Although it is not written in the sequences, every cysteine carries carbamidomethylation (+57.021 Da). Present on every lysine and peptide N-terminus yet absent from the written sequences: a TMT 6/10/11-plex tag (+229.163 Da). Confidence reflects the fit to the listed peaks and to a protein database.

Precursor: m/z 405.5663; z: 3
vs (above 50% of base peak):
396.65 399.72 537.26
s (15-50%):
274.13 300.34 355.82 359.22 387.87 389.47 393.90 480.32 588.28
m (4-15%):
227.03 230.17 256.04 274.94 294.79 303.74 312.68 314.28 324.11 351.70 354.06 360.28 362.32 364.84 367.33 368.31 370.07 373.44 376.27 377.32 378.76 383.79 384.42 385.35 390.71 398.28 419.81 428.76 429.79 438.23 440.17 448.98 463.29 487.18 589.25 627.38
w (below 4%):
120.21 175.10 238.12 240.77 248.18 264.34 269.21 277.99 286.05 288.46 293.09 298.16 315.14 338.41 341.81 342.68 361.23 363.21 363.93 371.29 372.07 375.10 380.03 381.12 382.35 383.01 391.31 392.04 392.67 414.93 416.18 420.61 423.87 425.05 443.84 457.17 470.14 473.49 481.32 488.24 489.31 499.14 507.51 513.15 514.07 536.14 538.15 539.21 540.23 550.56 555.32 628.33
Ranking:
  HLFTQPSR | 98%
Mods: only the fixed ones; Error: +0.0 ppm; Explained intensity: 33%; Backbone bonds with an ion: 6 of 7; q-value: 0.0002; Measured neutral mass: 1213.677 Da; Residues whose order the peaks leave open: P6-S7
Interpreted peaks: {"175.10": "y1+", "314.28": "b3++", "355.82": "b4-H2O++", "359.22": "y3+", "360.28": "y3+ M+1", "364.84": "b4++", "367.33": "b1+", "399.72": "precursor-H2O+++", "419.81": "b5-H2O++", "428.76": "b5++", "480.32": "b2+", "481.32": "b2+ M+1", "487.18": "y4+", "488.24": "y4+ M+1", "588.28": "y5+", "589.25": "y5+ M+1", "627.38": "b3+", "628.33": "b3+ M+1"}

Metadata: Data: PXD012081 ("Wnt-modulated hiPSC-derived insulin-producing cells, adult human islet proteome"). This sample is of Homo sapiens origin. Recorded for this sample: run type: fraction series; material: hiPSC-derived pancreatic endocrine cells and adult pancreatic islets (mixed in TMT pool); extract: basic pH reversed-phase peptide fraction. Proteins were proteolysed with trypsin. Instrument: Orbitrap Fusion; fragmentation: CID. MS2 resolution: low (0.5 m/z tolerance).